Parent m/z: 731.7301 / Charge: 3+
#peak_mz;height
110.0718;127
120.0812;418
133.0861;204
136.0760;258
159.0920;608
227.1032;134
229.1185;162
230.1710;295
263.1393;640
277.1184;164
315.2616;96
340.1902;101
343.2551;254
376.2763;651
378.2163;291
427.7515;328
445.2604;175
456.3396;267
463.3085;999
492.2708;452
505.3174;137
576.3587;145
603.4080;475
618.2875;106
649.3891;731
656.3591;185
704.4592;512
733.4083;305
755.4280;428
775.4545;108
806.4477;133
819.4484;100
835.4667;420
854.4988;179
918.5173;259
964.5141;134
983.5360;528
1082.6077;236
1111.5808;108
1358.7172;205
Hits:
1. [TMT6plex]-SQPNVVEVFEWWSK[TMT6plex] (99%)
Precursor mass error: +0.6 ppm
Matched intensity: 55%
Backbone bonds with an ion: 11 of 13
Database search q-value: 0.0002
Peak identities: 463.31 = y2; 649.39 = y3; 376.28 = y1; 159.09 = immonium W; 983.54 = b7; 755.43 = b5; 835.47 = y4; 120.08 = immonium F; 230.17 = cleaved tag; 1082.61 = b8; 1358.72 = b10; 656.36 = b4; 854.50 = b6; 445.26 = b2; 277.12 = int(FE); 229.12 = int(VE); 964.51 = y5; 1111.58 = y6

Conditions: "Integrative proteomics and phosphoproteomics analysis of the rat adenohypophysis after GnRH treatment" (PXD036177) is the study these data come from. Source species: Rattus norvegicus. Experimental condition: material: adenohypophysis; multiplexed conditions: negative control and GnRH (gonadorelin) treated. Enzyme used for proteolysis: trypsin. Mass spectrometer: Q Exactive HF. Fragmentation method: HCD.